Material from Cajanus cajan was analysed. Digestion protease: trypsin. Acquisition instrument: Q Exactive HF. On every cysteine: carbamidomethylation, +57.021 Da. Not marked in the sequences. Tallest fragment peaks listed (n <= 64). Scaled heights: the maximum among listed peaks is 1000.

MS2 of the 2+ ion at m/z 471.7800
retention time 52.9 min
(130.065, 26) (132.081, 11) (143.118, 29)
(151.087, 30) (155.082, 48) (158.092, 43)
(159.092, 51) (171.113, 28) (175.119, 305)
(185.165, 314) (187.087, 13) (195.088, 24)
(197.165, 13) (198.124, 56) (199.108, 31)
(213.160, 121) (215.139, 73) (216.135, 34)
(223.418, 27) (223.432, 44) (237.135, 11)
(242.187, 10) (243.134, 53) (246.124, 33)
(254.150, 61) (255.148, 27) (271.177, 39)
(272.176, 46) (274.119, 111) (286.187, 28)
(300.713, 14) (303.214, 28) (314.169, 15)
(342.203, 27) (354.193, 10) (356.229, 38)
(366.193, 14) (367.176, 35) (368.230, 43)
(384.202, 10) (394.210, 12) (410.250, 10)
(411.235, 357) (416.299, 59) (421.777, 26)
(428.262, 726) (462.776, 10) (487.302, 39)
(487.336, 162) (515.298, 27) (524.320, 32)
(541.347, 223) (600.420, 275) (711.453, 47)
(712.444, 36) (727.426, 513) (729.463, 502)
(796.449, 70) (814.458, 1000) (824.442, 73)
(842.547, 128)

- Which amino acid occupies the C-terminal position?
  R = arginine.

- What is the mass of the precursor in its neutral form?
  941.545 Da, i.e. (m/z − 1.00728) × 2.

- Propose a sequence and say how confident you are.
  KSWIPGVR
Confidence: 0.99

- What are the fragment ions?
  155.08: internal-PG; 158.09: y1-NH3; 159.09: imm. W; 175.12: y1; 198.12: b2-H2O; 199.11: b2-NH3; 216.14: b2; 246.12: internal-SW-CO; 254.15: internal-PGV; 271.18: y5 2+; 274.12: internal-SW; 384.20: b3-H2O; 410.25: y4-H2O; 411.24: y4-NH3; 428.26: y4; 462.78: parent-H2O 2+; 487.30: a4; 515.30: b4; 524.32: y5-NH3; 541.35: y5; 727.43: y6; 796.45: y7-H2O; 814.46: y7